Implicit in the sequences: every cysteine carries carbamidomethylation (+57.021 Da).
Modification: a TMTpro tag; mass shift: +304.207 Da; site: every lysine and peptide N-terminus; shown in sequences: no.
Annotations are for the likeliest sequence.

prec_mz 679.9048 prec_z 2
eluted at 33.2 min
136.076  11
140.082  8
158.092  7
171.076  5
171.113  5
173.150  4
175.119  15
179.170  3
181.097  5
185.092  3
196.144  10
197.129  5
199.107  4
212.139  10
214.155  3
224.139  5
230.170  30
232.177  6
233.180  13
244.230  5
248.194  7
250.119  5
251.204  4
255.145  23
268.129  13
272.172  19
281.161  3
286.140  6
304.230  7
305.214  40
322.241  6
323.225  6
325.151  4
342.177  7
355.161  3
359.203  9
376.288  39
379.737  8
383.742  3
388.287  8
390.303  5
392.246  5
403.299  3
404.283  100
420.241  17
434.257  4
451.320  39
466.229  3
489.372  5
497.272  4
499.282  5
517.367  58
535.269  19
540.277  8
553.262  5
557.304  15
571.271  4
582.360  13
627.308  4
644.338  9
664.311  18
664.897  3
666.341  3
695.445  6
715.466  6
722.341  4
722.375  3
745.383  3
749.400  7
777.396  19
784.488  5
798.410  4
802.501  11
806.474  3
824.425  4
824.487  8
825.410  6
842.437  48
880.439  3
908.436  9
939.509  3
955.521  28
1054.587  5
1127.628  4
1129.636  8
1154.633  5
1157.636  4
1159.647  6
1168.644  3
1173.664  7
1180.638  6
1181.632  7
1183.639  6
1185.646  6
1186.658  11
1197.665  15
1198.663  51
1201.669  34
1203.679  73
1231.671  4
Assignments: 175.119 y1 +R; 272.172 y2 +P; 359.203 y3 +S; 557.304 y5 +PT; 644.338 y6 +S; 745.383 y7 +T; 842.437 y8 +P; 955.521 y9 +L; 404.283 b1 +V; 517.367 b2 +L; 715.466 b4 +PT; 802.501 b5 +S; 158.092 y1-17; 255.145 y2-17; 342.177 y3-17; 540.277 y5-17; 627.308 y6-17; 824.425 y8-18; 825.410 y8-17; 784.488 b5-18; 376.288 a1; 489.372 a2; 268.129 internal PTS-18; 286.140 internal PTS; 571.271 internal PTSPTS; 305.214 whole tag
Ranked matches:
* VLPTSPTSPR [99%]
Modifications: only the fixed ones; Error: +4.4 ppm; Source protein: SH3 and multiple ankyrin repeat domains protein 1 (Shank1, Q9WV48); Location: 1532-1541; Organism: Rattus norvegicus

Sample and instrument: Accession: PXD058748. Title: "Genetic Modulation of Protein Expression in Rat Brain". The sample was taken from Rattus norvegicus. Sample conditions: material: whole brain. The proteins were cleaved with trypsin. The instrument was Orbitrap Fusion, and the fragmentation method was HCD.